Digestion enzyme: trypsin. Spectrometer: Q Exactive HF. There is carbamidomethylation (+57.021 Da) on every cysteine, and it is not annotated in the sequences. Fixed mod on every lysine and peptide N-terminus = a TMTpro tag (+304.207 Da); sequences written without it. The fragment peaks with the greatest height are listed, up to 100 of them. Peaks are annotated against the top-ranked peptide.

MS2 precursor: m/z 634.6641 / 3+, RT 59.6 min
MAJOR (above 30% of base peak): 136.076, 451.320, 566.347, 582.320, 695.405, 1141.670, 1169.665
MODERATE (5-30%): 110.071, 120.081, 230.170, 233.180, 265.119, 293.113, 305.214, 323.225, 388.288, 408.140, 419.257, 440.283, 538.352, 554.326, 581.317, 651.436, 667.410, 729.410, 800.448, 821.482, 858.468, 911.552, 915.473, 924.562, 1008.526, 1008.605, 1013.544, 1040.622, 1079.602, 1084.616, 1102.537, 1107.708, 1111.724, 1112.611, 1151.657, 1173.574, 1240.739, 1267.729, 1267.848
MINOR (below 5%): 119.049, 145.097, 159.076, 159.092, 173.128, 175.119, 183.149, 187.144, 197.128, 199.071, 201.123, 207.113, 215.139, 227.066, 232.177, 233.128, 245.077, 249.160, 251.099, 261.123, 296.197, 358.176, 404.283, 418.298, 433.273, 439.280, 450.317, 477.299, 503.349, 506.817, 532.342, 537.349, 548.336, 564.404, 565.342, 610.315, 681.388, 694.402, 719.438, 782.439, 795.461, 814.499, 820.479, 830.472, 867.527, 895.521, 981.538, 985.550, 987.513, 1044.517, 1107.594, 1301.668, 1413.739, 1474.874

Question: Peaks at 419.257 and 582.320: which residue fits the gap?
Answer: They sit 163.063 apart, and that matches tyrosine (Y) (residue mass 163.063).

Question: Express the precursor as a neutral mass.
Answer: From (m/z − 1.00728) × 3 we get 1900.970 Da.

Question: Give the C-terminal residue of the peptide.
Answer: Lysine, symbol K.

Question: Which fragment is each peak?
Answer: 451.320 [y1 +K], 566.347 [y2 +D], 729.410 [y3 +Y], 800.448 [y4 +A], 915.473 [y5 +D], 1044.517 [y6 +E], 419.257 [b1 +N], 582.320 [b2 +Y], 695.405 [b3 +I], 858.468 [b4 +Y], 987.513 [b5 +E], 1102.537 [b6 +D], 1173.574 [b7 +A], 548.336 [y2-H2O], 782.439 [y4-H2O], 554.326 [a2], 667.410 [a3], 830.472 [a4], 227.066 [internal ED-H2O], 245.077 [internal ED], 265.119 [internal YE-CO], 293.113 [internal YE], 408.140 [internal YED], 136.076 [imm Y], 305.214 [tag ion]

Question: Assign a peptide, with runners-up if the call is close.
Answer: {"NYIYEDAYDK": 0.99}